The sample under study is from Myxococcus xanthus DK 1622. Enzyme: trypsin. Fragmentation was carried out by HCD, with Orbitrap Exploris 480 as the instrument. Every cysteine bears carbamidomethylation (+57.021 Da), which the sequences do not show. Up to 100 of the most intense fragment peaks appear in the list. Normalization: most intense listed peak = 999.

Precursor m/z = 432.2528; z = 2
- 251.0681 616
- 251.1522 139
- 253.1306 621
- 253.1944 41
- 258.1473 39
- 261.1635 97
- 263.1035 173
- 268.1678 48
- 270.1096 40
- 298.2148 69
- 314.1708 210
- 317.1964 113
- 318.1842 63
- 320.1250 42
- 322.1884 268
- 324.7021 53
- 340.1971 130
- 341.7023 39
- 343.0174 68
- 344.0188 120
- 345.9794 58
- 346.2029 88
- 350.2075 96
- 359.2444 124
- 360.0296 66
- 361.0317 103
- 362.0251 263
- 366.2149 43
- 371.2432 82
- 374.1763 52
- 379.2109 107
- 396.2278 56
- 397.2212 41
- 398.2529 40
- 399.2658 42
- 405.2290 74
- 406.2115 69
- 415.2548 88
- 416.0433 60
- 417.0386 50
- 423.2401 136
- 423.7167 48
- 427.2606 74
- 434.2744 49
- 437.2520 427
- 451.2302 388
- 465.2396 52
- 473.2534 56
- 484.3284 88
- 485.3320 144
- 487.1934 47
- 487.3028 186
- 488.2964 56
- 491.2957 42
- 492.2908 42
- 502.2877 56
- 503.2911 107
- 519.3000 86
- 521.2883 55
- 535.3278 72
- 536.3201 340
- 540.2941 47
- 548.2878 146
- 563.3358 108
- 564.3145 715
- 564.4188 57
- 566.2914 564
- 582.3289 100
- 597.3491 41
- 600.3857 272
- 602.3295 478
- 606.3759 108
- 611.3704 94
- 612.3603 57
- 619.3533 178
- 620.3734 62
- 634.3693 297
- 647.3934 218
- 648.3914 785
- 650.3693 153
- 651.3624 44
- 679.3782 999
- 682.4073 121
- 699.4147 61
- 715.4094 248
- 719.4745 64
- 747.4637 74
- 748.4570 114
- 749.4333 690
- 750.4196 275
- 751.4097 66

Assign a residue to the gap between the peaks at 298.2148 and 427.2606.
Gap: 129.0458 | Match: glutamate (E) | Residue mass: 129.0426

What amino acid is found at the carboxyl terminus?
Proline, P.

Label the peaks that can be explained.
y2 = 253.1306, b3 = 298.2148, int. LEA = 314.1708, int. AIH = 322.1884, y6²⁺ = 340.1971, y3 = 366.2149, prec-H2O²⁺ = 423.2401, b4 = 427.2606, y4 = 437.2520, int. EAIH = 451.2302, y5-H2O = 548.2878, y5 = 566.2914, b6 = 611.3704, y6 = 679.3782

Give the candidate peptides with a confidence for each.
1. ALLEAIHP [0.95]

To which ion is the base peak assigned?
m/z: 679.3782 | Ion: y6 | Description: the last 6 residues (LEAIHP), charge 1+